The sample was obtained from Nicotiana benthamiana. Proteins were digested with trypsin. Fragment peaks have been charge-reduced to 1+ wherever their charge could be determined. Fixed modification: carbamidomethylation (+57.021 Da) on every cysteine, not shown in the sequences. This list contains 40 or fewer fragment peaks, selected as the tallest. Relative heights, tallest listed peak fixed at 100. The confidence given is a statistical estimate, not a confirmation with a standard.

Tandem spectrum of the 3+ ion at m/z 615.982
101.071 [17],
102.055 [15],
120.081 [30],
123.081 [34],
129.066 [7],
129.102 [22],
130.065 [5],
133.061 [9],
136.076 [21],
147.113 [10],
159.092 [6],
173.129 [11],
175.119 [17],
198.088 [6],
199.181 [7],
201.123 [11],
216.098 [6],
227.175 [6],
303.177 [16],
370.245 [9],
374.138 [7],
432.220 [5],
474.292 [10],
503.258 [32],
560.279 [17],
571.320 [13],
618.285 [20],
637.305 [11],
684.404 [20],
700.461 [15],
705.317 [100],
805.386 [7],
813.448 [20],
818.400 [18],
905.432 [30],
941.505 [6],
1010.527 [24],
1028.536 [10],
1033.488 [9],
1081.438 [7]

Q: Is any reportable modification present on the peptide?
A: Modified: yes (deamidation on Q7).

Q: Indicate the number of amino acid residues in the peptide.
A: Residues: 16.

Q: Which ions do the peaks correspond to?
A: 175.119 is y1, 303.177 is y2, 432.220 is y3, 503.258 is y4, 618.285 is y5, 705.317 is y6, 818.400 is y7, 905.432 is y8, 1033.488 is y9, 370.245 is b3, 571.320 is b5, 684.404 is b6, 813.448 is b7, 941.505 is b8, 1028.536 is b9, 120.081 is b2-H2O++, 1010.527 is b9-H2O, 173.129 is internal IS-CO, 198.088 is internal QS-H2O, 201.123 is internal IS, 216.098 is internal QS, 101.071 is imm Q, 102.055 is imm E

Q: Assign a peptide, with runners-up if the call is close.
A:
#1 KQISNLQ[Deamidated]QSISDAEQR - 98%

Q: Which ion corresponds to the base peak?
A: Peak at m/z 705.317, assigned y6: the last 6 residues (SDAEQR), charge 1+.

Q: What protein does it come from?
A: Keratin, type II cytoskeletal 1 (KRT1, P04264, Homo sapiens), residues 417 to 432.

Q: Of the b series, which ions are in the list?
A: b3, b5, b6, b7, b8 and b9.

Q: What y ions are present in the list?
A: y1, y2, y3, y4, y5, y6, y7, y8 and y9.